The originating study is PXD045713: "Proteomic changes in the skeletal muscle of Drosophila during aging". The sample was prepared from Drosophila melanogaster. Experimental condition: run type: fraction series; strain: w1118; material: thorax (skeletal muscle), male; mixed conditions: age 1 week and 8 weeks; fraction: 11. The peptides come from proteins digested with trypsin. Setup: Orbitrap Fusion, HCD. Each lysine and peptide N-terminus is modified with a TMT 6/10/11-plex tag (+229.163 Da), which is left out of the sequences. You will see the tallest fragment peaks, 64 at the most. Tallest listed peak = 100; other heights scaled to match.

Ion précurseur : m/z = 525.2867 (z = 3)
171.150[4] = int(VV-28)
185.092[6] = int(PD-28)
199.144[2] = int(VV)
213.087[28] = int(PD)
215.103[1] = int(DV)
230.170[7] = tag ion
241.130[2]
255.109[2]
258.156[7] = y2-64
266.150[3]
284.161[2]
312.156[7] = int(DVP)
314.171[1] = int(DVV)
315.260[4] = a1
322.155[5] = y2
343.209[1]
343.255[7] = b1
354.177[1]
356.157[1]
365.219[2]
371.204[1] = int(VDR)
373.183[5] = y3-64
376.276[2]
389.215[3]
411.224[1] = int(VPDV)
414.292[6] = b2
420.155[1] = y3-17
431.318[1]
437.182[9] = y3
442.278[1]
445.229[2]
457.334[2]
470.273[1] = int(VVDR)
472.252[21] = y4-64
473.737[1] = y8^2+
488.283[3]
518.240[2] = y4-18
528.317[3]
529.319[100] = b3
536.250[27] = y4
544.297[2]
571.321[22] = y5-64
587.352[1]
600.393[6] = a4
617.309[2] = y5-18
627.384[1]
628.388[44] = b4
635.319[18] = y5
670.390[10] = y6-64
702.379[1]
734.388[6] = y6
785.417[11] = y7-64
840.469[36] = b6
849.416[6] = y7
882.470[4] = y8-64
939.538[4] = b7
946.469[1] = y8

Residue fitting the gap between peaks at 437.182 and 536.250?
For a gap of 99.068, the match is valine (V), with residue mass 99.068.

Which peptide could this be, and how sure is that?
IADVPDVVVDRM(+15.99)
Conf.: confident

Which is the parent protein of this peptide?
Isoform A of Calcium-transporting ATPase sarcoplasmic/endoplasmic reticulum type (SERCA, P22700-2), residues 991 to 1002.